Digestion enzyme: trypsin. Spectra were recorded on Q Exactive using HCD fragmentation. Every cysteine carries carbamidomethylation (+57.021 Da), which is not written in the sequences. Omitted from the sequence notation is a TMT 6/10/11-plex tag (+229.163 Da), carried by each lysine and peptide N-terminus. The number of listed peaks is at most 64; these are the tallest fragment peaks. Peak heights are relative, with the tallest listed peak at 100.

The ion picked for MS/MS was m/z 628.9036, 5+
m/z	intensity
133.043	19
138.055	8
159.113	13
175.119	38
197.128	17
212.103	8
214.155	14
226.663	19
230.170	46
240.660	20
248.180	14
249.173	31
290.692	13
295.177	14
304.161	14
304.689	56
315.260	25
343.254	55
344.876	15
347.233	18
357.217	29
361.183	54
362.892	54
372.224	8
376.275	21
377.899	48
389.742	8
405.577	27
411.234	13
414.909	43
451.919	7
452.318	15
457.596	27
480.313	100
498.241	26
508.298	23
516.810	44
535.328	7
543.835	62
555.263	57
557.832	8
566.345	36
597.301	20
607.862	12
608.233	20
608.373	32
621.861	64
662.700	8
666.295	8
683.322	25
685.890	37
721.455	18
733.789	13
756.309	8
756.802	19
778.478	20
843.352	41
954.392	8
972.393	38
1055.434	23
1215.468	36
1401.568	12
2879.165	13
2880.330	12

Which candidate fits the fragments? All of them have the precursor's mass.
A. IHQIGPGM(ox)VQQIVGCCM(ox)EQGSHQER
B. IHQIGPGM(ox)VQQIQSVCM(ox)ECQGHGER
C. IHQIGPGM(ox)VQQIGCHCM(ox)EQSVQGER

Choose B, IHQIGPGM(ox)VQQIQSVCM(ox)ECQGHGER. Series b and y, matched ions: 10 for A, 16 for B and 11 for C.

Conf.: 90%
What each peak is: imm. C(cam) = 133.043; y1 = 175.119; GPG internal = 212.103; intact tag = 230.170; b2(2+) = 240.660; y2 = 304.161; b3(2+) = 304.689; a1 = 315.260; b1 = 343.254; y3 = 361.183; b5(2+) = 389.742; a2 = 452.318; b2 = 480.313; y4 = 498.241; y5 = 555.263; b3 = 608.373; y6-17 = 666.295; y6 = 683.322; b4 = 721.455; b5 = 778.478; y7 = 843.352; y8-18 = 954.392; y8 = 972.393; y9-64 = 1055.434; y10-64 = 1215.468; y12-64 = 1401.568